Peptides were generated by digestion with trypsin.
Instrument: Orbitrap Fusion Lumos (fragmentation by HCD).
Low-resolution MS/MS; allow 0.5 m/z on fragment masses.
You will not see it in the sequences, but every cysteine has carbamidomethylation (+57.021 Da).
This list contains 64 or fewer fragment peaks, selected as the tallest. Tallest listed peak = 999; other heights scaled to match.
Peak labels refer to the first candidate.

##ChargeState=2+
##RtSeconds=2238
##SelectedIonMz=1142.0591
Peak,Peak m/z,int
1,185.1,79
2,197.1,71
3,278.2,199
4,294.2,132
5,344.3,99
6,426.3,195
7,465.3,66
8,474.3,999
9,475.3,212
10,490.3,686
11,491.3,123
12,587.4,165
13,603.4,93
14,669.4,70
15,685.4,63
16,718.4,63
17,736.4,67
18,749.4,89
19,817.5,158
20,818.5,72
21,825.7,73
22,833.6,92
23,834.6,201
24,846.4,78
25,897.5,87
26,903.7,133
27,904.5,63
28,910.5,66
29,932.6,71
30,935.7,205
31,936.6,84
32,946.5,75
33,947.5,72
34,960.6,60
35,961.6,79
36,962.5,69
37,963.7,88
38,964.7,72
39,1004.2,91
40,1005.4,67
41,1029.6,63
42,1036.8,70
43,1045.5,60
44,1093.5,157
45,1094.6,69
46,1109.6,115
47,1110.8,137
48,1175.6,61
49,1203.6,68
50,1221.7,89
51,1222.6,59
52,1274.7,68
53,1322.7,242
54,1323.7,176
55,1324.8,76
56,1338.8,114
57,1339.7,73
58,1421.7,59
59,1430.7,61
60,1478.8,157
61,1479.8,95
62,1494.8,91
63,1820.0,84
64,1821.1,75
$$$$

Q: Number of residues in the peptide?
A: 21 residues.

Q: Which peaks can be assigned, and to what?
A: 278.2 -> y2 +MK, 474.3 -> y4 +PV, 587.4 -> y5 +I, 817.5 -> y7 +TE, 946.5 -> y8 +E, 1093.5 -> y9 +F, 1221.7 -> y10 +Q, 1322.7 -> y11 +T, 1421.7 -> y12 +V, 1478.8 -> y13 +G, 935.7 -> y16²⁺ +PM[Oxidation]M[Oxidation], 961.6 -> b10, 1203.6 -> y10-H2O, 1045.5 -> b11-NH3, 185.1 -> a2, 475.3 -> y4 iso1, 818.5 -> y7 iso1, 1094.6 -> y9 iso1, 1222.6 -> y10 iso1, 1323.7 -> y11 iso1, 1479.8 -> y13 iso1

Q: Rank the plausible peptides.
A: VISGGPM[Oxidation]M[Oxidation]GVTQFETEIPVMK
Confidence in the match: confident, 99%

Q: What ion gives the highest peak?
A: The ion at m/z 474.3 is y4, corresponding to the last 4 residues (PVMK), charge 1+.